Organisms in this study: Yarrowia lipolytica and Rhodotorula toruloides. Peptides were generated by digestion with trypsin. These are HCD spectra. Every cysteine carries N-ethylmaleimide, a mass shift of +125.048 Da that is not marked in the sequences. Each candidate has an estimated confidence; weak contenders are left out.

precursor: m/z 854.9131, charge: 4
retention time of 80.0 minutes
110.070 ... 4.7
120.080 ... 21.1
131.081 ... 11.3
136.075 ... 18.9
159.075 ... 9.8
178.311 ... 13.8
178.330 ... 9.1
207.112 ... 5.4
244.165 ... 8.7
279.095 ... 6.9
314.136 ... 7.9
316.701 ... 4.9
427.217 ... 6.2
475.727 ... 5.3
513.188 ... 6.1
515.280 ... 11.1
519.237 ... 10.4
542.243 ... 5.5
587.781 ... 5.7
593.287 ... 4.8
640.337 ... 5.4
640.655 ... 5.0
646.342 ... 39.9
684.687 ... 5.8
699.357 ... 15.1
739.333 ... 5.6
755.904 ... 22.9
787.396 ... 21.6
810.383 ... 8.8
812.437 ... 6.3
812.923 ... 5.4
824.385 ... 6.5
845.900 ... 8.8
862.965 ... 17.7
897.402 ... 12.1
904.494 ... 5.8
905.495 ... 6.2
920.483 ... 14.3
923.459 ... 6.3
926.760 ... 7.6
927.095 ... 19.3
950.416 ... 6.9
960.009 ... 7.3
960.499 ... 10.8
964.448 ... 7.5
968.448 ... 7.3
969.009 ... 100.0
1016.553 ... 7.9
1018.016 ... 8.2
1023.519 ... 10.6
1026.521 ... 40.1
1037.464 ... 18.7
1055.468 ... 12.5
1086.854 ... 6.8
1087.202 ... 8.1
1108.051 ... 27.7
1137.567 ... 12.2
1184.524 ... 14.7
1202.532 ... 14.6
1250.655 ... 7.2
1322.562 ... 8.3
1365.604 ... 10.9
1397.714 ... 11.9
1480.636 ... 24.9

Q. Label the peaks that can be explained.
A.
| m/z | ion |
|---|---|
| 969.009 | y(19)^2 |
| 1026.521 | y(20)^2 |
| 646.342 | y(19)^3 |
| 1108.051 | y(21)^2 |
| 1480.636 | b(14) |
| 755.904 | y(15)^2 |
| 787.396 | y(9) |
| 120.080 | imm. F |
| 136.075 | imm. Y |
| 1037.464 | b(11)-H2O |
| 862.965 | y(17)^2 |
| 699.357 | y(14)^2 |
| 1184.524 | b(12)-H2O |
| 1202.532 | b(12) |
| 920.483 | y(18)^2 |
| 1055.468 | b(11) |
| 1137.567 | y(12) |
| 897.402 | b(9) |
| 1397.714 | y(14) |
| 131.081 | a(2) |
| 515.280 | y(5) |
| 1365.604 | b(13) |
| 960.499 | y(19)-NH3^2 |
| 1023.519 | y(11) |
| 519.237 | b(11)-H2O^2 |
| 159.075 | b(2) |
| 810.383 | b(8) |
| 244.165 | y(2) |
| 1018.016 | y(20)-NH3^2 |
| 314.136 | internal-PDT |
| 960.009 | y(19)-H2O^2 |
| 968.448 | b(10) |
| 1250.655 | y(13) |
| 950.416 | b(10)-H2O |
| 279.095 | internal-YD |
| 1086.854 | y(31)^3 |
| 812.437 | y(16)^2 |
| 427.217 | internal-PDTL |
| 684.687 | y(20)^3 |
| 739.333 | b(7) |
| 475.727 | b(10)-H2O^2 |
| 110.070 | imm. H |

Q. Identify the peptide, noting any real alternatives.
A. SASQDLHASASFYDPDTLLFLNHVGGSAPSSPK (prob. 99%)